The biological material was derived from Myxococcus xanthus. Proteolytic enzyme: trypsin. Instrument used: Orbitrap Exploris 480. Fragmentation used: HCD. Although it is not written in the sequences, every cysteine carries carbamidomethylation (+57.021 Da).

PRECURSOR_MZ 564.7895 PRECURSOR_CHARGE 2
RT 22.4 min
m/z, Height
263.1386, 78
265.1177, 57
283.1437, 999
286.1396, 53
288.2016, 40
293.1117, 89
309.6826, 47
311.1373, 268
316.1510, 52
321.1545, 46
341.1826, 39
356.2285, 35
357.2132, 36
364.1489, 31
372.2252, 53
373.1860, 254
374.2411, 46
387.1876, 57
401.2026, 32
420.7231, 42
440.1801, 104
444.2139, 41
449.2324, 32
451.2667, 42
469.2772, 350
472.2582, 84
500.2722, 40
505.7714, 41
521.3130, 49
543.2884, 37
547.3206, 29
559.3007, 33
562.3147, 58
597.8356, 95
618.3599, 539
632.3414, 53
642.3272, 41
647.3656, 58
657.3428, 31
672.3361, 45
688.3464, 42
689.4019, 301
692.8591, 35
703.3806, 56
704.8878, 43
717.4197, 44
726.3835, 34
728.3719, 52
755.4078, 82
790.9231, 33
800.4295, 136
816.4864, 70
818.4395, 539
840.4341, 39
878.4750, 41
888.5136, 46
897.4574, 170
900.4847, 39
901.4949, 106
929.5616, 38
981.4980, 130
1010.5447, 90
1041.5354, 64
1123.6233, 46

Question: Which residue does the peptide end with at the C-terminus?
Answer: The residue is lysine (K).

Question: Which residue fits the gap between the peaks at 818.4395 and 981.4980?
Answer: Subtraction gives 163.0585, which matches the residue mass of tyrosine (Y) (163.0633).

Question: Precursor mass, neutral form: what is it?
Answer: Subtract 1.00728 from the m/z and multiply the result by 2: 1127.564 Da.

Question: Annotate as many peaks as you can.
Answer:
ion	m/z
y3 +QVK	374.2411
y4 +F	521.3130
y5 +P	618.3599
y5++	309.6826
y6 +A	689.4019
y7 +E	818.4395
y8 +Y	981.4980
b2 +FY	311.1373
b3 +E	440.1801
y3-H2O	356.2285
y3-NH3	357.2132
y7-H2O	800.4295
a2	283.1437
internal YE-CO	265.1177
internal YE	293.1117
internal YEA	364.1489
internal PFQ	373.1860
internal PFQV	472.2582

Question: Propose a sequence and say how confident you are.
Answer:
1. FYEAPFQVK [almost certain, 99%]
Further peaks fit a co-eluting peptide: LATDVALIGHAYPPQK, charge 3, m/z 565.31; its peaks: y3 372.2252, b4 401.2026, y4 469.2772, b5 500.2722, y5 632.3414, y6 703.3806, y7 840.4341, y8 897.4574, y9 1010.5447, y10 1123.6233